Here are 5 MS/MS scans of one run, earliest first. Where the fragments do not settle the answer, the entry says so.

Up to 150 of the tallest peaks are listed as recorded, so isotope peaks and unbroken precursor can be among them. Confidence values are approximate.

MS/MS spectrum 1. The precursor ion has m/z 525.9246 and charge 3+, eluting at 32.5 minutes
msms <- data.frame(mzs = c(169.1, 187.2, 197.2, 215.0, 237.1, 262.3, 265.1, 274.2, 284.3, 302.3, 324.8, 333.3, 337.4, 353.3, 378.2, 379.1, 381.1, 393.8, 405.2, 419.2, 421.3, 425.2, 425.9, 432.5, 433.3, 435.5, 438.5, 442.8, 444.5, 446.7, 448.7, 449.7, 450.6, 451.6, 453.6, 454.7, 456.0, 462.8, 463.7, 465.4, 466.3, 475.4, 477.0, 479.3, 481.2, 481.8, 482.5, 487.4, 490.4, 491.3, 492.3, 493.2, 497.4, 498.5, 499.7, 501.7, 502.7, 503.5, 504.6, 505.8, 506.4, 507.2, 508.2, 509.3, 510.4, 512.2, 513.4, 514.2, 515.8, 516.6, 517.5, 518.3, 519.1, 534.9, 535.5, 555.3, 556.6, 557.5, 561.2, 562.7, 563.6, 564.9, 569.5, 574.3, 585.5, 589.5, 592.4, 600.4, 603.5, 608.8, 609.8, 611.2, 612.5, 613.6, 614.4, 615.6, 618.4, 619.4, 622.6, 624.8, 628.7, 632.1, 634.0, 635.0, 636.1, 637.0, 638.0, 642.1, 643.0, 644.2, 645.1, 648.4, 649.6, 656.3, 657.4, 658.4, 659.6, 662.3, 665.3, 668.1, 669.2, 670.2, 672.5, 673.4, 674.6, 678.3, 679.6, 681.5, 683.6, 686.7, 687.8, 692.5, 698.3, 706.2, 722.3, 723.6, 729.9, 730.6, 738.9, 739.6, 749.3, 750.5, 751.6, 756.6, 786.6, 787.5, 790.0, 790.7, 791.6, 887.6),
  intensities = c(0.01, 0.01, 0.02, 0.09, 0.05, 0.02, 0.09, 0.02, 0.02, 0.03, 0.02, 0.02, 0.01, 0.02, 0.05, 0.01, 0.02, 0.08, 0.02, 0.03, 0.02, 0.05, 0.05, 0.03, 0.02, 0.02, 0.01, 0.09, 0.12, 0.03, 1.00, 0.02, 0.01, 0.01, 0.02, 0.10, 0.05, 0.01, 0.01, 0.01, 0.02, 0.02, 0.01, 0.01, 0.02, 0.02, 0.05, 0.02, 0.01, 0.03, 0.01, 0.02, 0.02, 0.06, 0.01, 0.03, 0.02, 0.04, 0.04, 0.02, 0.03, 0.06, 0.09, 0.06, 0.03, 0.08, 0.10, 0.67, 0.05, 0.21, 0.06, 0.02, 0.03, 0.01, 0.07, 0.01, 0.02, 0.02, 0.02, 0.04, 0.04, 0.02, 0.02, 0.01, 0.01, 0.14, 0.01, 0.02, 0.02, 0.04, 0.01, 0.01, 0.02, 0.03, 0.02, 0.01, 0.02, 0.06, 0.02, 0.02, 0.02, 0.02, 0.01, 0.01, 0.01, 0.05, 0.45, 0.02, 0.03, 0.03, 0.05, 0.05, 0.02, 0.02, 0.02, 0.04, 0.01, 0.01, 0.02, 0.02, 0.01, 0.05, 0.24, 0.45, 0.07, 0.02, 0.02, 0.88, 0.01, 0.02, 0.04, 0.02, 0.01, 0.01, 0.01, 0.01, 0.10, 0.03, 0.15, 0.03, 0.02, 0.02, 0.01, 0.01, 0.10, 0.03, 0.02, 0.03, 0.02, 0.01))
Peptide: VDSPGYHATLNM(ox)VR
ID confidence: 99%
Mods: oxidation on M12 | Calculated mass: 1574.7511 Da | Error: +0.5 ppm | Intensity explained: 38% | Observed mass: 1574.752 Da
Annotation:
* 648.4 = y5
* 589.5 = y10++
* 638.0 = y11++ +P
* 681.5 = y12++ +S
* 454.7 = y12+++
* 738.9 = y13++ +D
* 215.0 = b2 +VD
* 672.5 = y12-H2O++
* 448.7 = y12-H2O+++
* 729.9 = y13-H2O++

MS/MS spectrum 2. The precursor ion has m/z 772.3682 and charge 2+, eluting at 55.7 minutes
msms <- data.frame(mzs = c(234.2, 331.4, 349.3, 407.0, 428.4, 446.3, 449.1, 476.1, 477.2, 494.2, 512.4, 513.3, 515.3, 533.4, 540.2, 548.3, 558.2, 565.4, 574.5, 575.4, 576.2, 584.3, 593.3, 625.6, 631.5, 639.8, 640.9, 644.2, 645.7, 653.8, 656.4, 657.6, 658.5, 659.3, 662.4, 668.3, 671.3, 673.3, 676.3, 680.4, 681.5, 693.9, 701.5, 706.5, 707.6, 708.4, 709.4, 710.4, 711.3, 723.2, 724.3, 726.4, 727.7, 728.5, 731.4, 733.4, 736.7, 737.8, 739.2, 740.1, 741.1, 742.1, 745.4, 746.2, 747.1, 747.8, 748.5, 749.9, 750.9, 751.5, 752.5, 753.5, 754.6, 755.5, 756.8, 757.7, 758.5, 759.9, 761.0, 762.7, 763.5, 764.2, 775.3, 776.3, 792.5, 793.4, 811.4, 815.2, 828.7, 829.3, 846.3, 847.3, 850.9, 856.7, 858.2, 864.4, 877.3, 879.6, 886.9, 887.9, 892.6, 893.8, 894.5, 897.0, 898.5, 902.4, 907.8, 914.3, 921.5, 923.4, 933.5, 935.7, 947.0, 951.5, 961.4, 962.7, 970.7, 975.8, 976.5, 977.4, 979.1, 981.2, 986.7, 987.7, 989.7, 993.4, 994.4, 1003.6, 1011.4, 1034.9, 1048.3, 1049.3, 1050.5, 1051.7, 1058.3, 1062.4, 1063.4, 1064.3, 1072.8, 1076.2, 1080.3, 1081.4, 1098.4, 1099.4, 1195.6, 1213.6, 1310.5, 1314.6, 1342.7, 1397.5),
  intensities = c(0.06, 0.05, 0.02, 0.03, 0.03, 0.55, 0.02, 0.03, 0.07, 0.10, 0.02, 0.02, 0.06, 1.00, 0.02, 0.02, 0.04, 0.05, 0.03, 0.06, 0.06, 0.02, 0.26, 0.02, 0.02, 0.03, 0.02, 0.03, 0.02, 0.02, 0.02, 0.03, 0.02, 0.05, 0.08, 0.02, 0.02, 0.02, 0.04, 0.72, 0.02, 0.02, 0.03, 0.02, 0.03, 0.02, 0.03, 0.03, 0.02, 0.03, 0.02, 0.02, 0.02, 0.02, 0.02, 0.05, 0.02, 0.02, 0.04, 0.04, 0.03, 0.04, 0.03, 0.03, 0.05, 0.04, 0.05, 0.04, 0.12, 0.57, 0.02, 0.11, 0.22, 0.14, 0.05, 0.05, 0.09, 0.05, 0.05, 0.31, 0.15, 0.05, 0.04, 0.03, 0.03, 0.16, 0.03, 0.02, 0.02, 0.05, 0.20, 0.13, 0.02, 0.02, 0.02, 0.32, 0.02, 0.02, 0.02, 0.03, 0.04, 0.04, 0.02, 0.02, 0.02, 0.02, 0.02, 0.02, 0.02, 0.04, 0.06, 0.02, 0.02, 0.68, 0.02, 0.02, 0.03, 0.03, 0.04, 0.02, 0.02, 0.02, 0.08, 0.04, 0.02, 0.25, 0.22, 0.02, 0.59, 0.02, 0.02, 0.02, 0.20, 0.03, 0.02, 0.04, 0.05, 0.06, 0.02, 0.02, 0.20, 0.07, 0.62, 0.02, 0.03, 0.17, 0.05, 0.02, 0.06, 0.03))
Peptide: SNEYVSLAFSPDSK
ID confidence: 99%
Mods: none | Calculated mass: 1542.7202 Da | Error: +1.1 ppm | Intensity explained: 60% | Observed mass: 1542.722 Da
Annotation:
* 234.2 = y2 +SK
* 349.3 = y3 +D
* 446.3 = y4 +P
* 533.4 = y5 +S
* 751.5 = y7 +AF
* 951.5 = y9 +SL
* 1050.5 = y10 +V
* 1213.6 = y11 +Y
* 1342.7 = y12 +E
* 494.2 = b4
* 593.3 = b5 +V
* 793.4 = b7 +SL
* 1011.4 = b9 +AF
* 1098.4 = b10 +S
* 1310.5 = b12 +PD
* 1397.5 = b13 +S
* 733.4 = y7-H2O
* 933.5 = y9-H2O
* 477.2 = b4-NH3
* 575.4 = b5-H2O
* 775.3 = b7-H2O
* 993.4 = b9-H2O
* 1080.3 = b10-H2O
* 662.4 = b6-H2O or y6-H2O
* 680.4 = y6 or b6
* 846.3 = b8-H2O or y8-H2O
* 864.4 = y8 or b8
* 752.5 = y7 isotope
* 1099.4 = b10 isotope

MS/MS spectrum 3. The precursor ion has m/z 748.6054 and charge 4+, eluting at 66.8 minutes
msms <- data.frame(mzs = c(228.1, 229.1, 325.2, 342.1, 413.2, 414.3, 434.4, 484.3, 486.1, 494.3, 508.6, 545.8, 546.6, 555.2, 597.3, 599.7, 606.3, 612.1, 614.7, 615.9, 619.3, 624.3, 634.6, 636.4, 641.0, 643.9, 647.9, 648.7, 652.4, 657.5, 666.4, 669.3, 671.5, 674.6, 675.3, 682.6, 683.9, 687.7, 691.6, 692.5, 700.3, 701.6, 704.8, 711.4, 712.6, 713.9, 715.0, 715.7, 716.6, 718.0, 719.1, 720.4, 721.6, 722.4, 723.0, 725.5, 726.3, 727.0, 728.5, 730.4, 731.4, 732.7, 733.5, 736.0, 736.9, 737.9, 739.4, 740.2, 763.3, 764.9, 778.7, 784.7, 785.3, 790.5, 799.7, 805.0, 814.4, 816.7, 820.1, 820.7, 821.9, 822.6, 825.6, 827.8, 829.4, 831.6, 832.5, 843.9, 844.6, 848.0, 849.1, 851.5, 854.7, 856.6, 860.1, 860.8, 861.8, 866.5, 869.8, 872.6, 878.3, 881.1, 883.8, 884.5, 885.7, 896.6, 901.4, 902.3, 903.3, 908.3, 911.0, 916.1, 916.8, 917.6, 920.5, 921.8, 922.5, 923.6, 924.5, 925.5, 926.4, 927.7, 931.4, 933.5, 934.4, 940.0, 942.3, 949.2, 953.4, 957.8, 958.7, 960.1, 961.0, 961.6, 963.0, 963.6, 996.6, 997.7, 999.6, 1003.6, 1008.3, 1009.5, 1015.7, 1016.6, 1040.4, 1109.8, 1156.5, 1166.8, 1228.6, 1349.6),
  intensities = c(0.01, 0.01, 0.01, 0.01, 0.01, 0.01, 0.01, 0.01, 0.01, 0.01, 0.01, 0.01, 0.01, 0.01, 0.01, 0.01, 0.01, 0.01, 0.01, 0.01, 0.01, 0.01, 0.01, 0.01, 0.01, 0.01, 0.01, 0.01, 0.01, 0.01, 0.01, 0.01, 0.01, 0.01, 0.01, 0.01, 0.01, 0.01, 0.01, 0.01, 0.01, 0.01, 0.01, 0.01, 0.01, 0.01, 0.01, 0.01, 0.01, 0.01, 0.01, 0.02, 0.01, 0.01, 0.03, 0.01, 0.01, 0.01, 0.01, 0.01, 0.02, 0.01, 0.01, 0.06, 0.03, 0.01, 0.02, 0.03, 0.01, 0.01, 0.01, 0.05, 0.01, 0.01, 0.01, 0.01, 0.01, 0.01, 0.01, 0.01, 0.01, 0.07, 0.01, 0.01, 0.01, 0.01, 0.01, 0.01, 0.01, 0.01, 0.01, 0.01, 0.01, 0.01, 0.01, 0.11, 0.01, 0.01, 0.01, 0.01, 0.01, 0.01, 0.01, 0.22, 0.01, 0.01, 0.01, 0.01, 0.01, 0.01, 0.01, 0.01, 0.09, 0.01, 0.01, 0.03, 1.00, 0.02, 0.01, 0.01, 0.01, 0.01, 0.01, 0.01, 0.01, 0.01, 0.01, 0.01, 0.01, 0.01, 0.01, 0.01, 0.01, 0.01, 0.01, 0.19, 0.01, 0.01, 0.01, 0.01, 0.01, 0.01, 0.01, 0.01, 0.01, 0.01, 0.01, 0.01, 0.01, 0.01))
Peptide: NLNADIDTLREQLEEEQESKSDMQR
ID confidence: 60%
Observed mass: 2990.392 Da
Annotation:
* 784.7 = y19+++
* 884.5 = y22+++ +ADI
* 922.5 = y23+++ +N
* 963.6 = y8-NH3
* 860.8 = y21+++ or y14-NH3++

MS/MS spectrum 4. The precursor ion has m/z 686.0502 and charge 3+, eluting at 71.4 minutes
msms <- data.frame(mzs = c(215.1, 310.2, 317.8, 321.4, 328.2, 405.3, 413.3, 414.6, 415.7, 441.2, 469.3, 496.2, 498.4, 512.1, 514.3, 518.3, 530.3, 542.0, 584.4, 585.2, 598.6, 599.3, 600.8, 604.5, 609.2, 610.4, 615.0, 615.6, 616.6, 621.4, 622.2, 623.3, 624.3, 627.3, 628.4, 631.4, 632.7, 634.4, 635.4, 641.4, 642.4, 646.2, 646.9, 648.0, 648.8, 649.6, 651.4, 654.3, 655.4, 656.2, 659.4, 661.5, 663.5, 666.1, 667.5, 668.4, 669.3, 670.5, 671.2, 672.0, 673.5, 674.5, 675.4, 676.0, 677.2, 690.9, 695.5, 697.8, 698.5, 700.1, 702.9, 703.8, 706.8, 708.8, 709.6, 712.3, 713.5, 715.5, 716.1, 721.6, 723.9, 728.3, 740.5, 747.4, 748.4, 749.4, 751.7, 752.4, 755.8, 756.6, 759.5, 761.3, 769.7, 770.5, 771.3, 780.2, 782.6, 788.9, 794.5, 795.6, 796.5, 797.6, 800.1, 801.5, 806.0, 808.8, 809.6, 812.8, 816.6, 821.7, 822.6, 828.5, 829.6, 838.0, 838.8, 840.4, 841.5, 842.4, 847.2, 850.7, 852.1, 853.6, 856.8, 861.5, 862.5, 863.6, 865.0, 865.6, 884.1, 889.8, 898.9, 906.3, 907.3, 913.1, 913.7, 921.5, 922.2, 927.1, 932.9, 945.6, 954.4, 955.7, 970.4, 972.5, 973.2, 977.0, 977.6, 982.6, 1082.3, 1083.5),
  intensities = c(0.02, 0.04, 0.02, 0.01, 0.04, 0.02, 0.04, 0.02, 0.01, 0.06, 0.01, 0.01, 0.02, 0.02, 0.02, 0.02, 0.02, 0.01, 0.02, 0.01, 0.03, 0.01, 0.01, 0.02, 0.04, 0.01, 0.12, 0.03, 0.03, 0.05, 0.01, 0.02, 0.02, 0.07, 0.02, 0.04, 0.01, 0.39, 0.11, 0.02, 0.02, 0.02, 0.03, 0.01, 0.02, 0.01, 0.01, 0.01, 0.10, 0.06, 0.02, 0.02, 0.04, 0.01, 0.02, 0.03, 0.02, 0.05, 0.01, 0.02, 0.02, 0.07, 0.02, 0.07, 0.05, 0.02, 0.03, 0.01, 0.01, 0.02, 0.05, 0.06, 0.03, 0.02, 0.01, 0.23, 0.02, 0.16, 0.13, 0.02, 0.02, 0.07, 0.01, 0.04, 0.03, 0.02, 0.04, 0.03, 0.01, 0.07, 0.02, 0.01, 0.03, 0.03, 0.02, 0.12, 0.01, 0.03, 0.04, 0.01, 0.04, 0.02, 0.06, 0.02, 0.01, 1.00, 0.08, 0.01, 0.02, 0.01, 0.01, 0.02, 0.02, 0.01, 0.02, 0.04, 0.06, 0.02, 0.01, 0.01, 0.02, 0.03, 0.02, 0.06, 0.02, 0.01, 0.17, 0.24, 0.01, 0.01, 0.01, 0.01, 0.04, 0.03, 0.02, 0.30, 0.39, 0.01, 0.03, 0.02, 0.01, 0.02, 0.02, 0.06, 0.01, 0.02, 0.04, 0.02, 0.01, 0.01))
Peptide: ITLLGEPTEKLNIPGFGEK
ID confidence: 99%
Mods: none | Calculated mass: 2055.1252 Da | Error: +1.7 ppm | Intensity explained: 44% | Protein: G8 domain-containing protein (A0A8W8NM56) | Protein's organism: Magallana gigas | Observed mass: 2055.129 Da
Annotation:
* 634.4 = y6
* 747.4 = y7 +I
* 861.5 = y8 +N
* 715.5 = y13++
* 808.8 = y15++ +GE
* 865.0 = y16++ +L
* 921.5 = y17++ +L
* 615.0 = y17+++
* 215.1 = b2 +IT
* 328.2 = b3 +L
* 441.2 = b4 +L
* 627.3 = b6 +GE
* 655.4 = b12++
* 712.3 = b13++ +I
* 310.2 = b3-H2O
* 780.2 = y14++ or b15-H2O++
* 628.4 = b6 isotope
* 635.4 = y6 isotope

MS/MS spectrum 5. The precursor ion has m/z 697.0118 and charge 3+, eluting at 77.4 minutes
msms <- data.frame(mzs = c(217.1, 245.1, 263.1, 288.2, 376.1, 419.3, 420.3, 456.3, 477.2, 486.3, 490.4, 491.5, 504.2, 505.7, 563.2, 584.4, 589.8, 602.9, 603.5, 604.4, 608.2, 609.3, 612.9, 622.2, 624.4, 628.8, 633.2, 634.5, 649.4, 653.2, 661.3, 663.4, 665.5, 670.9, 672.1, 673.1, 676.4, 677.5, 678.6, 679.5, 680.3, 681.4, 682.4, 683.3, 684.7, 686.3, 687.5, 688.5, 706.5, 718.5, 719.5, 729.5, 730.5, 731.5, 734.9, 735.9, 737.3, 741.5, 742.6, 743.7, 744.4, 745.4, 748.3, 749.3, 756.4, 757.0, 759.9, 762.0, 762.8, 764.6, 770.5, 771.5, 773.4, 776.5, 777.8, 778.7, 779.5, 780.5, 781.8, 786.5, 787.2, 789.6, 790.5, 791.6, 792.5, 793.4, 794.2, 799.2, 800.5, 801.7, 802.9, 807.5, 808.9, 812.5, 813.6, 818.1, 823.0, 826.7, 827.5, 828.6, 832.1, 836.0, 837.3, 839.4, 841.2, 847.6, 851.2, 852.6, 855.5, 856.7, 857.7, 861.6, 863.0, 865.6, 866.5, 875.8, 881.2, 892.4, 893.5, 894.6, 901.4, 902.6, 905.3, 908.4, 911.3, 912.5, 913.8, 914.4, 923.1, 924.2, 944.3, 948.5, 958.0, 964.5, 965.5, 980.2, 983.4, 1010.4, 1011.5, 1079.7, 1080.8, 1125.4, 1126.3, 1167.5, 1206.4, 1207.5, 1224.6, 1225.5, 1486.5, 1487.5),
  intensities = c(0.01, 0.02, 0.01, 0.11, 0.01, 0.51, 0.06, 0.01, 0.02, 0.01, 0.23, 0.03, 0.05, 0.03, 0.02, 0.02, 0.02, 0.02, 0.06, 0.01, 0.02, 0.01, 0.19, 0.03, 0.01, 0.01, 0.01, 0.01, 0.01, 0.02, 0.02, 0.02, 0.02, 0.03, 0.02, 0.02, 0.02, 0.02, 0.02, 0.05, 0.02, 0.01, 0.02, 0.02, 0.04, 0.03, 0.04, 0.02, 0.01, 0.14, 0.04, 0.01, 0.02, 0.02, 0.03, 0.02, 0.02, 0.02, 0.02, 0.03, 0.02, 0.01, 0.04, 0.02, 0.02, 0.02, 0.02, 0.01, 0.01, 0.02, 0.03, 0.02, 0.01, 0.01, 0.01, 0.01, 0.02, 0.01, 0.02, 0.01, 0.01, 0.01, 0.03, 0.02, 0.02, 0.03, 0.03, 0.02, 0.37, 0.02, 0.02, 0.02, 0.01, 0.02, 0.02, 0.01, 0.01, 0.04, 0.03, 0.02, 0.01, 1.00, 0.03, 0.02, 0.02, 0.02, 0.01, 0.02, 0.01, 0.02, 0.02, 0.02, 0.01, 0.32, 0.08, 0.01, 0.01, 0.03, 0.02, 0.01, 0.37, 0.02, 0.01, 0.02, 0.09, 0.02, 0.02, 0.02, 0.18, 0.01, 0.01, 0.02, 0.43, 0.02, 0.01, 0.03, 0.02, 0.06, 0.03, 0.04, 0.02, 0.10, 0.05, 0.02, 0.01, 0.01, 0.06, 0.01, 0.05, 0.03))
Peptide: EKYSSAKAVDGLFETSSGGR
ID confidence: 98%
Mods: none | Calculated mass: 2088.0124 Da | Error: +0.6 ppm | Intensity explained: 30% | Observed mass: 2088.014 Da
Annotation:
* 1010.4 = y10
* 505.7 = y10++
* 1125.4 = y11 +D
* 563.2 = y11++
* 1224.6 = y12 +V
* 612.9 = y12++
* 865.6 = b8
* 964.5 = b9 +V
* 1079.7 = b10 +D
* 857.7 = b16++
* 901.4 = b17++ +S
* 958.0 = b19++ +GG
* 490.4 = b4-H2O
* 491.5 = b4-H2O isotope
* 866.5 = b8 isotope
* 965.5 = b9 isotope
* 1011.5 = y10 isotope
* 1080.8 = b10 isotope
* 1126.3 = y11 isotope
* 1225.5 = y12 isotope

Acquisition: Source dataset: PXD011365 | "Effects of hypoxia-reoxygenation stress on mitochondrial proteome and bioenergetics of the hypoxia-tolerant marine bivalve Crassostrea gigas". Sample from Magallana gigas. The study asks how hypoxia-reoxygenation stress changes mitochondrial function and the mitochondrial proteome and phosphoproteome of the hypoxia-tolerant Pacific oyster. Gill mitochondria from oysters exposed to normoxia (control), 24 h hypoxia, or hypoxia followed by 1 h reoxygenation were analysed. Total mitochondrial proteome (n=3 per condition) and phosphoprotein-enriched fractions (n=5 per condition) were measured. Experimental condition: material: gill mitochondria. The digest was prepared with trypsin. Fragmentation technique: CID. MS2 resolution: low (0.5 m/z tolerance).